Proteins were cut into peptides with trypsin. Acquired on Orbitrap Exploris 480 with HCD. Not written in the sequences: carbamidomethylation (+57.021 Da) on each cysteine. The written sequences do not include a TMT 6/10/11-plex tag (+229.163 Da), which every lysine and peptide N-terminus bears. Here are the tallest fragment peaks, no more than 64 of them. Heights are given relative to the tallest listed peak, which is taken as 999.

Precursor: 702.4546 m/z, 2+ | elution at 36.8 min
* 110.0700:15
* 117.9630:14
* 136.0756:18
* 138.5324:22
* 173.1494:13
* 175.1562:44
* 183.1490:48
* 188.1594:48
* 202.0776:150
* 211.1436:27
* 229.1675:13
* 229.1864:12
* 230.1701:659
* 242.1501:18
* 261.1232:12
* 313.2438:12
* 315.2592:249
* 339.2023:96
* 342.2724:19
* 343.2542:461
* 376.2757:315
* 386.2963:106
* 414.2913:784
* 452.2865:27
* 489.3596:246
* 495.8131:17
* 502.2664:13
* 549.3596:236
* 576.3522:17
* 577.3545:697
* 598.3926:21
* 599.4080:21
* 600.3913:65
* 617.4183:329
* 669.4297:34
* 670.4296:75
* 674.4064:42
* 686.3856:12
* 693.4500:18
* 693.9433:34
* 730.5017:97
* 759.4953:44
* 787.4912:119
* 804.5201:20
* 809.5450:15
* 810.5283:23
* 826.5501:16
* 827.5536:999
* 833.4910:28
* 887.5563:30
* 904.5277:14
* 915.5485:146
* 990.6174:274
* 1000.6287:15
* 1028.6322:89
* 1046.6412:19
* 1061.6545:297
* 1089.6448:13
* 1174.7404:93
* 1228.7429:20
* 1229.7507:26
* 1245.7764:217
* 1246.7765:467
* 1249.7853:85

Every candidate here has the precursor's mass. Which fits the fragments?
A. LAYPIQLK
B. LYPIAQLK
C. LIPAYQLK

Select A (LAYPIQLK). Counting the matched b and y ions gives 15 for A, 8 for B and 8 for C.

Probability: 99%
Marked peaks: {"136.0756": "immonium Y", "183.1490": "int. PI-CO", "211.1436": "int. PI", "230.1701": "cleaved tag", "242.1501": "int. IQ", "261.1232": "int. YP", "315.2592": "a1", "339.2023": "int. PIQ", "343.2542": "b1", "376.2757": "y1", "386.2963": "a2", "414.2913": "b2", "452.2865": "int. PIQL", "489.3596": "y2", "495.8131": "y6++", "502.2664": "int. YPIQ", "549.3596": "a3", "577.3545": "b3", "599.4080": "y3-H2O", "600.3913": "y3-NH3", "617.4183": "y3", "674.4064": "b4", "693.4500": "p-H2O++", "693.9433": "p-NH3++", "730.5017": "y4", "759.4953": "a5", "787.4912": "b5", "810.5283": "y5-NH3", "827.5536": "y5", "887.5563": "a6", "915.5485": "b6", "990.6174": "y6", "1028.6322": "b7", "1061.6545": "y7"}